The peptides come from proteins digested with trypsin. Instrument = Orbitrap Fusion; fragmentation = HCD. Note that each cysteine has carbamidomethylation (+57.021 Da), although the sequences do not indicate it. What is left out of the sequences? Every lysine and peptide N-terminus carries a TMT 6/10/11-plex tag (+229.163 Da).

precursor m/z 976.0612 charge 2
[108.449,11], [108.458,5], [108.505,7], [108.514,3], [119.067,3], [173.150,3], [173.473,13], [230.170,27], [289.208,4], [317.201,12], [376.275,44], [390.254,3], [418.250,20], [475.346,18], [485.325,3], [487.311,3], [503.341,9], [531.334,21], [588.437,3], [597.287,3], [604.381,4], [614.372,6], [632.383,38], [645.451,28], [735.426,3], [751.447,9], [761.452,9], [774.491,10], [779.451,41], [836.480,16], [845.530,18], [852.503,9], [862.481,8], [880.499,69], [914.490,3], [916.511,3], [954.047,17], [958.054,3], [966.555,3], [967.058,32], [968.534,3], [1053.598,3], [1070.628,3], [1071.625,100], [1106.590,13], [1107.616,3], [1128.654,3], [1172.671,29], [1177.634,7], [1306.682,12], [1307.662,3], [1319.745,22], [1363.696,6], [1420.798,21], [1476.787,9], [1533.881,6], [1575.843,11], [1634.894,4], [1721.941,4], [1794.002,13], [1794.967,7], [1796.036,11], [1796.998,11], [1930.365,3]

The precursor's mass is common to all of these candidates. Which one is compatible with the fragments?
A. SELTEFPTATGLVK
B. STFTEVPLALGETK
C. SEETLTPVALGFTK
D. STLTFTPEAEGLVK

D
The b and y ion matches total 10 for A, 6 for B, 5 for C and 23 for D.

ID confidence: firm
Fragment ions: 230.170 whole tag | 289.208 a1 | 317.201 b1 | 376.275 y1 | 390.254 a2 | 418.250 b2 | 475.346 y2 | 503.341 a3 | 531.334 b3 | 588.437 y3 | 597.287 PEAEGL internal | 614.372 b4-18 | 632.383 b4 | 645.451 y4 | 774.491 y5 | 779.451 b5 | 845.530 y6 | 852.503 a6 | 862.481 b6-18 | 880.499 b6 | 967.058 prec-18^2 | 1071.625 y8 | 1106.590 b8 | 1172.671 y9 | 1177.634 b9 | 1306.682 b10 | 1319.745 y10 | 1363.696 b11 | 1420.798 y11 | 1476.787 b12 | 1533.881 y12 | 1575.843 b13